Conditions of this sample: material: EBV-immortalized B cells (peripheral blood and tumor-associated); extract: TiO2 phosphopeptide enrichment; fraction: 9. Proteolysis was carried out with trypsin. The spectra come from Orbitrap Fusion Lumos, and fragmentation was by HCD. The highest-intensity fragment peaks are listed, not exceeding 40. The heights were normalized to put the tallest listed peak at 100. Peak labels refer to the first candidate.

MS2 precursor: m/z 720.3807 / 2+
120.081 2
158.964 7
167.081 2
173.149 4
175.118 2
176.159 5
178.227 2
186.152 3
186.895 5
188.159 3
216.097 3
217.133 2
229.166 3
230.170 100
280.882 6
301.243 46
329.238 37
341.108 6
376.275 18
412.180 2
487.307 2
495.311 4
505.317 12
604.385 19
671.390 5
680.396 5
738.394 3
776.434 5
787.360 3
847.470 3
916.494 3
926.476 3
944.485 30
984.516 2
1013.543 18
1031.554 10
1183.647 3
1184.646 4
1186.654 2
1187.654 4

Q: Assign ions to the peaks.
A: 376.275 (y1), 505.317 (y2), 604.385 (y3), 776.434 (y5), 847.470 (y6), 329.238 (b1), 487.307 (y2-H2O), 916.494 (y7-H3PO4), 1013.543 (y8-H3PO4), 495.311 (b3-H3PO4), 738.394 (b6-H3PO4), 301.243 (a1), 671.390 (precursor-H3PO4++), 230.170 (cleaved tag)

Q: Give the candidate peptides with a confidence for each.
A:
#1 [TMT6plex]-VPS[Phospho]AGDVEK[TMT6plex], probability 99%

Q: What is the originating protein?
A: Mitochondrial import receptor subunit TOM34 (TOMM34, Q15785), residues 184 to 192.

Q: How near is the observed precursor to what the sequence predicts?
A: The expected m/z is 720.3810, making the error -0.4 ppm.

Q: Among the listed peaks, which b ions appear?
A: b1.